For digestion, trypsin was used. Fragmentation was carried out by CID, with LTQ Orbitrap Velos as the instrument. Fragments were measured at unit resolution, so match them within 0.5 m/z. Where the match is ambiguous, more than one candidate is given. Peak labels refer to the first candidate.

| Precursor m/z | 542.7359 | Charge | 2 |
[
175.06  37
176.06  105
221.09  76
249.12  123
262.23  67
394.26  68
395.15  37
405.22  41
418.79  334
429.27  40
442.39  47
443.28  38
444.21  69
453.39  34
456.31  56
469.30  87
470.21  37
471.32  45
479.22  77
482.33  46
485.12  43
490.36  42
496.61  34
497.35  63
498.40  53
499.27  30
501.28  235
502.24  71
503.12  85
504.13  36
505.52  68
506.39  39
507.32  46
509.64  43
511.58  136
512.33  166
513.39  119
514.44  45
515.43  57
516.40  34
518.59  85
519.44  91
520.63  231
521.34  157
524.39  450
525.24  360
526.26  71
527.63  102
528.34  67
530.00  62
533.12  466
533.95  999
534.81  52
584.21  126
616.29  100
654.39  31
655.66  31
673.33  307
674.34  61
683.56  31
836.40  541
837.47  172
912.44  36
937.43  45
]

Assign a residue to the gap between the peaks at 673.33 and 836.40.
Taking the difference yields 163.07, in agreement with tyrosine (Y), residue mass 163.06.

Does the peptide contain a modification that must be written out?
No.

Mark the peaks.
533.95 is parent-H2O++; 836.40 is y8+; 418.79 is y8++; 673.33 is y7+; 501.28 is y5+; 837.47 is y8+ isotope; 584.21 is b5+; 249.12 is b2+; 616.29 is y6+; 469.30 is b4+; 221.09 is a2+; 502.24 is y5+ isotope; 444.21 is y4+; 394.26 is b3-H2O+; 674.34 is y7+ isotope; 937.43 is y9+; 175.06 is y1+; 470.21 is b4+ isotope

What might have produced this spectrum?
FTYGDGPGDR (99%)

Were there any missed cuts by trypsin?
The peptide contains none.

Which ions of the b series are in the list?
b2, b4 and b5.

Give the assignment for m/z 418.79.
m/z 418.79 is identified as y8++, representing the last 8 residues (YGDGPGDR), charge 2+.